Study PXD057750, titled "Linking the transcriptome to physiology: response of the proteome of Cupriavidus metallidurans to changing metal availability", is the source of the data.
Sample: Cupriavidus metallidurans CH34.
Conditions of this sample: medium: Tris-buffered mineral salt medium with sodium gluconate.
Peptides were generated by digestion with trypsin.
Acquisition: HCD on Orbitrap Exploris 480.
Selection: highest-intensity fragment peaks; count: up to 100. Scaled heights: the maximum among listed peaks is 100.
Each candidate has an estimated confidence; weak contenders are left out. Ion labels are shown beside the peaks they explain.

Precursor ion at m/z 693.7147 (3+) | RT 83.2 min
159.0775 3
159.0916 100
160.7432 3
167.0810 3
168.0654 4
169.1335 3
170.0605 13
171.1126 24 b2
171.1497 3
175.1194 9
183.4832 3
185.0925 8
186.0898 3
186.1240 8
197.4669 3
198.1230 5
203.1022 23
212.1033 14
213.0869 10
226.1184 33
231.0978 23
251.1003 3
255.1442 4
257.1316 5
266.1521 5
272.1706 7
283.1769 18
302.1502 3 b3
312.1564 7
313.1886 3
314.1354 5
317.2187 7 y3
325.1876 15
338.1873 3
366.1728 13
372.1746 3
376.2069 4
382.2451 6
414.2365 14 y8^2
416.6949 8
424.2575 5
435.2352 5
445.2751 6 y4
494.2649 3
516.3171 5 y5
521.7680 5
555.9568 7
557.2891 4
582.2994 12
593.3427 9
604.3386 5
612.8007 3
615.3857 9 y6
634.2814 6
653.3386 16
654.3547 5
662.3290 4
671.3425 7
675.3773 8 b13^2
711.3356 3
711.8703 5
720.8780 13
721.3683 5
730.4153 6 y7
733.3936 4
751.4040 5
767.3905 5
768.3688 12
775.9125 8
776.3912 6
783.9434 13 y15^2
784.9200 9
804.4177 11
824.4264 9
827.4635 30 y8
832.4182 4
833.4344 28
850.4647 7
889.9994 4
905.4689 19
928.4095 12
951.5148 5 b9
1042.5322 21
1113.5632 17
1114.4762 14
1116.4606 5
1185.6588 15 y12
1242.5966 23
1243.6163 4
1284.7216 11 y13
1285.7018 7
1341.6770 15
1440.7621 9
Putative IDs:
#1 GLMPNPK[+57.0215]VGTVTPDVAQAVK (moderate, 70%)
Precursor neutral mass: 2078.122 Da